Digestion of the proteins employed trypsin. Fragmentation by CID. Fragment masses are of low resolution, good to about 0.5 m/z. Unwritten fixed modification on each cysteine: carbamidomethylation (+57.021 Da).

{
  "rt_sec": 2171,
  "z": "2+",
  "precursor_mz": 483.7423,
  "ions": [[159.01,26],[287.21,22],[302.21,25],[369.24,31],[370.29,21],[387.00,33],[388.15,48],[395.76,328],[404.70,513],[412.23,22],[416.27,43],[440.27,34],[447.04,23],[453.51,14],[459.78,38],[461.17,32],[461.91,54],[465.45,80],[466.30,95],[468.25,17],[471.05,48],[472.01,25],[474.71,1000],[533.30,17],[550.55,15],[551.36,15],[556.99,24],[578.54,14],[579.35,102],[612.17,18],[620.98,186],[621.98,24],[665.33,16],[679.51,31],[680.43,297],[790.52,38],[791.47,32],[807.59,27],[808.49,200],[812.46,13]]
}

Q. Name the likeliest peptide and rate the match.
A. SAQTYNFK[+8.0142], probability 99%

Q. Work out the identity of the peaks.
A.
- 474.71: precursor-H2O^2
- 404.70: y6^2
- 395.76: y6-H2O^2
- 680.43: y5
- 808.49: y6
- 579.35: y4
- 388.15: b4
- 416.27: y3
- 790.52: y6-H2O
- 440.27: y7^2
- 159.01: b2
- 302.21: y2
- 287.21: b3
- 533.30: b5-H2O
- 665.33: b6
- 551.36: b5
- 812.46: b7

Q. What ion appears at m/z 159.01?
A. The ion b2 accounts for m/z 159.01: the first 2 residues (SA), charge 1+.